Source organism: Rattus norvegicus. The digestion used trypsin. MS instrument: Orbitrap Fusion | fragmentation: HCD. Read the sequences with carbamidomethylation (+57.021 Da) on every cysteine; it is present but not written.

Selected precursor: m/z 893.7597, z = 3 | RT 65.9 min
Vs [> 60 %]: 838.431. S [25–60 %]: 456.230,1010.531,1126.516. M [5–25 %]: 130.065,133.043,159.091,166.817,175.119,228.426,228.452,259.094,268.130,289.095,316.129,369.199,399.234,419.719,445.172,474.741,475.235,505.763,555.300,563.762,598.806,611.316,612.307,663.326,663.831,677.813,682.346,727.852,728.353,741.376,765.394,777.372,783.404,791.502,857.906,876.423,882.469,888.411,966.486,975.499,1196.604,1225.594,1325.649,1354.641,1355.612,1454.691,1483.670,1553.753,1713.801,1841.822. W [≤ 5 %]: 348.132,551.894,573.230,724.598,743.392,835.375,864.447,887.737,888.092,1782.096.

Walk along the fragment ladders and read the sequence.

The precursor ion at m/z 893.7597 carries charge 3+, so its neutral mass is 2678.257 Da.

Start at 19.018 (water plus a proton) and follow the y series from the C-terminus:
y1 175.119: +156.101 = R
y3 369.199: +194.080 = a gap consistent with G + H
y4 456.230: +87.031 = S
y5 555.300: +99.070 = V
y6 741.376: +186.076 = W
y7 838.431: +97.055 = P
y8 966.486: +128.055 = Q
y9 1126.516: +160.030 = C(+57.02)
y10 1225.594: +99.078 = V
y11 1354.641: +129.047 = E
y12 1483.670: +129.029 = E
Remainder from the last y ion to MH+: 1195.59 = a gap that this step does not resolve

b ions read from the N-terminal end; the starting point is a proton (1.007):
b? 399.234: +398.227 = a gap that this step does not resolve
b? 611.316: +212.082 = a gap consistent with D + P
b? 682.346: +71.030 = A
b? 783.404: +101.058 = T
b? 882.469: +99.065 = V
b? 1010.531: +128.062 = Q
b? 1196.604: +186.073 = W
b? 1325.649: +129.045 = E
b? 1454.691: +129.042 = E
b? 1553.753: +99.062 = V
b? 1713.801: +160.048 = C(+57.02)

The steps fix [gap 398.227][gap 212.082]ATVQWEEVCQPWVS[gap 194.080]R, where a mass stands for residues that they leave open.

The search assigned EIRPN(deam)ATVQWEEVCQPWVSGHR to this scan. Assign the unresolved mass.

EIR accounts for the 398.227 gap (calc. 398.228).
PN(deam) accounts for the 212.082 gap (calc. 212.080).
GH accounts for the 194.080 gap (calc. 194.080).
Total: 2678.266 Da calculated, 2678.257 Da from the precursor.

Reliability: confident, 98%
Identified fragments:
y1: 175.119
y3: 369.199
y4: 456.230
y5: 555.300
y6: 741.376
y7: 838.431
y7²⁺: 419.719
y8: 966.486
y9: 1126.516
y9²⁺: 563.762
y10: 1225.594
y11: 1354.641
y11²⁺: 677.813
y12: 1483.670
y13²⁺: 835.375
b3: 399.234
b5: 611.316
b6: 682.346
b7: 783.404
b8: 882.469
b9: 1010.531
b9²⁺: 505.763
b10: 1196.604
b10²⁺: 598.806
b11: 1325.649
b11²⁺: 663.326
b12: 1454.691
b12²⁺: 727.852
b13: 1553.753
b13²⁺: 777.372
b14: 1713.801
b15: 1841.822
y8-H2O²⁺: 474.741
y8-NH3²⁺: 475.235
b7-H2O: 765.394
b8-H2O: 864.447
p-NH3³⁺: 888.092
internal EE: 259.094
internal CQ: 289.095
internal WE: 316.129
internal WEE: 445.172
internal QWEE: 573.230
Imm-C(cam): 133.043
Imm-W: 159.091
b12²⁺+i: 728.353